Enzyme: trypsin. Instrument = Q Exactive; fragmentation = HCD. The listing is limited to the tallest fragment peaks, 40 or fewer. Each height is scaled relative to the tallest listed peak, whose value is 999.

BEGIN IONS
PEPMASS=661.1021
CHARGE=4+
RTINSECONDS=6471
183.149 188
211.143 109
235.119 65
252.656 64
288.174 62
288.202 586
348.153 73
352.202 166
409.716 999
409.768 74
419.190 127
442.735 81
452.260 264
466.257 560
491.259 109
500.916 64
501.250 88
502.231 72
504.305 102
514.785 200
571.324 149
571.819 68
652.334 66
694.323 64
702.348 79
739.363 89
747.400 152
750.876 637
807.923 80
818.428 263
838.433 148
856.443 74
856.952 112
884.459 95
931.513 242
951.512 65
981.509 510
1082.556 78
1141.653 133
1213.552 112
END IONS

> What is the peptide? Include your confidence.
RLPHAQDLPLPSYATPHSSGLDLR
ID confidence: almost certain
Next best: -

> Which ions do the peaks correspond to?
y2 at 288.202 | y7 at 747.400 | y8 at 884.459 | y8^2 at 442.735 | y9 at 981.509 | y9^2 at 491.259 | y10 at 1082.556 | y13^2 at 702.348 | y14^2 at 750.876 | y14^3 at 500.916 | b4 at 504.305 | b4^2 at 252.656 | b5^2 at 288.174 | b6^2 at 352.202 | b7 at 818.428 | b7^2 at 409.716 | b8 at 931.513 | b8^2 at 466.257 | b9^2 at 514.785 | b10 at 1141.653 | b10^2 at 571.324 | internal LP-28 at 183.149 | internal LP at 211.143 | internal PH at 235.119 | internal PSY at 348.153 | internal PSYA at 419.190 | y14^3 isotope at 501.250

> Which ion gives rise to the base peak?
For m/z 409.716, the assignment is b7^2: the first 7 residues (RLPHAQD), charge 2+.

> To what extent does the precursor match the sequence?
+0.8 ppm, based on a calculated m/z of 661.1016.